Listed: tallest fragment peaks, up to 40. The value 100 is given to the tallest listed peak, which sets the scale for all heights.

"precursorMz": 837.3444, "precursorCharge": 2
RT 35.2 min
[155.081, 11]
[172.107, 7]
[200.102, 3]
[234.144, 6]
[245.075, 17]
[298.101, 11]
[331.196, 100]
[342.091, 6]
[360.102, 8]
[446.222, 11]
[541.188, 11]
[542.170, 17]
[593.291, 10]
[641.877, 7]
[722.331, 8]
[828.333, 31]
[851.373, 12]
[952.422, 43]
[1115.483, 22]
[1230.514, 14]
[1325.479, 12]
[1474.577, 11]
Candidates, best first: {"QADEDYTEEFDPSK": "near certain, 99%"}
Monoisotopic mass: 1672.6740 Da
Error: +0.1 ppm
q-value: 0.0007
Precursor neutral mass: 1672.674 Da
Order not fixed by the main ion series: Q1-A2, D3-E4, S13-K14
Marked peaks: {"172.107": "a_2", "200.102": "b_2", "234.144": "y_2", "245.075": "internal-DE", "298.101": "b_3-NH3", "331.196": "y_3", "342.091": "internal-DED-H2O", "360.102": "internal-DED", "446.222": "y_4", "541.188": "b_5-H2O", "542.170": "b_5-NH3", "593.291": "y_5", "722.331": "y_6", "828.333": "precursor-H2O 2+", "851.373": "y_7", "952.422": "y_8", "1115.483": "y_9", "1230.514": "y_10", "1325.479": "b_11-H2O", "1474.577": "y_12"}

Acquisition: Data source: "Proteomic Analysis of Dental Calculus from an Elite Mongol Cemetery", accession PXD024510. Sample details: organism: Homo sapiens; material: dental calculus (archaeological); extract: SP3 protein extraction, trypsin digest. The digesting enzyme was trypsin. Acquisition was done on Q Exactive.